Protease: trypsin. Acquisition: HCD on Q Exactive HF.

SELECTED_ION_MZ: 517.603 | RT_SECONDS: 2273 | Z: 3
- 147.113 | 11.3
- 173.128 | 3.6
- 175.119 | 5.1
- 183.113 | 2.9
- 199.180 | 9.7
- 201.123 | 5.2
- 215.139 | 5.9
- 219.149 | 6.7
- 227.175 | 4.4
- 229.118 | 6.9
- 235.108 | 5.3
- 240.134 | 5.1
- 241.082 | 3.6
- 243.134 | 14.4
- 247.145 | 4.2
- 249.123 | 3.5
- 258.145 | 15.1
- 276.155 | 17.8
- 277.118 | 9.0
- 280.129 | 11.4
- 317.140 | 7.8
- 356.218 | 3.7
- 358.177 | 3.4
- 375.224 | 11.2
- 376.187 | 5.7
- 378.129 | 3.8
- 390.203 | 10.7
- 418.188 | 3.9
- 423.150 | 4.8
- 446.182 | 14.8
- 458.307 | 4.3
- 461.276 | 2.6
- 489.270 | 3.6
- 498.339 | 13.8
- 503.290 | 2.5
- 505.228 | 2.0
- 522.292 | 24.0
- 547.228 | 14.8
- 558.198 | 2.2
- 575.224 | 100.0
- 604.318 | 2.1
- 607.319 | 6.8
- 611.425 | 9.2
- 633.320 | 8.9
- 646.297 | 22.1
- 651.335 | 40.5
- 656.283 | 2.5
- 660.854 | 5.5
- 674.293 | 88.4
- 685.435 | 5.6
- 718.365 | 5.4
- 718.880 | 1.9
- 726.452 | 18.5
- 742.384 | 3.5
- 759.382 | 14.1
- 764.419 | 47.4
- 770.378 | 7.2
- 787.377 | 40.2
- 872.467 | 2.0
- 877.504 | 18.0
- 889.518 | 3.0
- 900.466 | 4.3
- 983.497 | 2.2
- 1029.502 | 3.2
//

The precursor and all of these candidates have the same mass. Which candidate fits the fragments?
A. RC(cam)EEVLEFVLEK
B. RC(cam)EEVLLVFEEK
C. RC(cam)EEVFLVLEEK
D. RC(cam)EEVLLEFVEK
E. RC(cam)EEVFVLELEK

D fits best.

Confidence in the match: 99%
What each peak is: y1 147.11; internal LL-CO 199.18; internal EV-CO 201.12; internal LE-CO 215.14; internal FV-CO 219.15; internal LL 227.18; internal EV 229.12; internal LE 243.13; internal FV 247.15; internal EF-CO 249.12; y2-H2O 258.15; y2 276.16; internal EF 277.12; b2 317.14; internal LLE 356.22; internal EFV-H2O 358.18; y3 375.22; internal EFV 376.19; internal LEF 390.20; a3 418.19; b3 446.18; internal LEFV 489.27; internal LLEF 503.29; internal EFVE 505.23; y4 522.29; a4 547.23; b4-NH3 558.20; b4 575.22; y5-H2O 633.32; a5 646.30; y5 651.34; b5-H2O 656.28; b5 674.29; a6 759.38; y6 764.42; b6 787.38; a7 872.47; y7 877.50; b7 900.47; b8 1029.50